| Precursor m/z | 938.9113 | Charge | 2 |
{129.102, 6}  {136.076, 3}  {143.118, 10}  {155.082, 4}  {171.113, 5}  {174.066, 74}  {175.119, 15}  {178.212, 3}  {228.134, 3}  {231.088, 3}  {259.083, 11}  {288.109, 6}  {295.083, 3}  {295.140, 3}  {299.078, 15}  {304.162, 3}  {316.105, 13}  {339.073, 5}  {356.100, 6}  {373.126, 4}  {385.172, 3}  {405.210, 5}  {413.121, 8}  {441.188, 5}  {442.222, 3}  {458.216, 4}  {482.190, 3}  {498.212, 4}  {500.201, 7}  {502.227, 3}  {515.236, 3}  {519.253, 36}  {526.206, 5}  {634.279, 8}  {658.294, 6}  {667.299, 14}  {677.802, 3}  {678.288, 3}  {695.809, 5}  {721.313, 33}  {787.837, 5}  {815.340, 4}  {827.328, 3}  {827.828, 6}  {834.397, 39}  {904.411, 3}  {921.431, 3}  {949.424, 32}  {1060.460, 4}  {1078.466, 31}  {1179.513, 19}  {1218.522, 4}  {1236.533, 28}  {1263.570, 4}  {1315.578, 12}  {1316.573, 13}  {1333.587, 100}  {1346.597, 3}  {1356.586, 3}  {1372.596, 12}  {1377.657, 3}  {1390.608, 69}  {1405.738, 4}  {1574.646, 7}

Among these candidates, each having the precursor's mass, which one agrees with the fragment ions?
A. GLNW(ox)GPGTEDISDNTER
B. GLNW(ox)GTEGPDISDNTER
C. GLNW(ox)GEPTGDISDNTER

The answer is A.

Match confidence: 0.90
Assigned peaks: 143.12 = a2 | 155.08 = int. GP | 171.11 = b2 | 175.12 = y1 | 228.13 = int. LN | 304.16 = y2 | 385.17 = int. PGTE | 405.21 = y3 | 500.20 = int. PGTED | 502.23 = y4-NH3 | 519.25 = y4 | 634.28 = y5 | 658.29 = y12-H2O 2+ | 667.30 = y12 2+ | 695.81 = y13 2+ | 721.31 = y6 | 787.84 = y14-H2O 2+ | 834.40 = y7 | 949.42 = y8 | 1060.46 = y9-H2O | 1078.47 = y9 | 1179.51 = y10 | 1218.52 = y11-H2O | 1236.53 = y11 | 1315.58 = y12-H2O | 1316.57 = y12-NH3 | 1333.59 = y12 | 1372.60 = y13-H2O | 1390.61 = y13